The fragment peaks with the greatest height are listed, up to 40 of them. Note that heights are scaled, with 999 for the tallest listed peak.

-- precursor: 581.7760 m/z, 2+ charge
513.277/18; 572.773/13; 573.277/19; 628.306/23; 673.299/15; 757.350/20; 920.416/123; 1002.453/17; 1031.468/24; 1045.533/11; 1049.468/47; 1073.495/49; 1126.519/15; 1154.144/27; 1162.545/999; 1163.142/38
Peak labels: {"513.277": "y5", "572.773": "precursor-H2O(2+)", "628.306": "y6", "757.350": "y7", "920.416": "y8", "1002.453": "b8", "1049.468": "y9", "1073.495": "b9", "1162.545": "precursor"}
Proposed peptide: LEYEDHKSAA
Certainty: confident
Modified residues: none
Theoretical neutral mass: 1161.5302 Da
Mass error: +6.2 ppm
Cleavages seen: 7 of 9
Organism: Homo sapiens

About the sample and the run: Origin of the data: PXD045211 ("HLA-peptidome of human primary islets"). Taxonomy: Homo sapiens. Sample details: material: pancreatic islets; clinical group: non-diabetic donor; treatment: none (untreated); extract: HLA class I-bound peptides (W6/32 immunoprecipitation). Which protease was used? None; the peptides were measured undigested. The mass spectrometer used for acquisition was timsTOF SCP.